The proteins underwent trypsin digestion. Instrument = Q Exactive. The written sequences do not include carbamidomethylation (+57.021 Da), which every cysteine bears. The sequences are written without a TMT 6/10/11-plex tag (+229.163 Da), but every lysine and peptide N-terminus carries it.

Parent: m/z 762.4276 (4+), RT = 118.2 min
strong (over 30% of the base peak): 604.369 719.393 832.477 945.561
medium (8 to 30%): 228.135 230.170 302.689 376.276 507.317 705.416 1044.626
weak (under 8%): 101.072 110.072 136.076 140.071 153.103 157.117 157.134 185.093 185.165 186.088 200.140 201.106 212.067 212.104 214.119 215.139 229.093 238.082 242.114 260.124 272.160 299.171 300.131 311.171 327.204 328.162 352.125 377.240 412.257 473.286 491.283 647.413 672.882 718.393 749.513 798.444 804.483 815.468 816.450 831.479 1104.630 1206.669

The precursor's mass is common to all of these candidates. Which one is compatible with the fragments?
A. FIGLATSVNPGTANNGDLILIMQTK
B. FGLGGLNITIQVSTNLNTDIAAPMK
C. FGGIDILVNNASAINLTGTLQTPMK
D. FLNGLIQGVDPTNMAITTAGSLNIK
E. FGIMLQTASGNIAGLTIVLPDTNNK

The answer is FGGIDILVNNASAINLTGTLQTPMK, option C. Count of matched b and y ions: 2 for A, 5 for B, 12 for C, 4 for D and 5 for E.

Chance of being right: 0.99
Peak identities: 101.072 immonium Q; 186.088 NA internal; 200.140 IN-CO internal; 214.119 VN internal; 215.139 LT internal; 228.135 IN internal; 229.093 NN internal; 230.170 intact tag; 242.114 TGT-H2O internal; 260.124 TGT internal; 272.160 SAI internal; 299.171 AIN internal; 300.131 NNA internal; 302.689 y3(2+); 327.204 LVN internal; 328.162 VNN internal; 376.276 y1; 377.240 b1; 412.257 AINL internal; 491.283 b3; 507.317 y2; 604.369 b4; 705.416 y4; 719.393 b5; 804.483 a6; 815.468 y5-H2O; 816.450 y5-NH3; 832.477 b6; 945.561 b7; 1044.626 b8; 1104.630 y8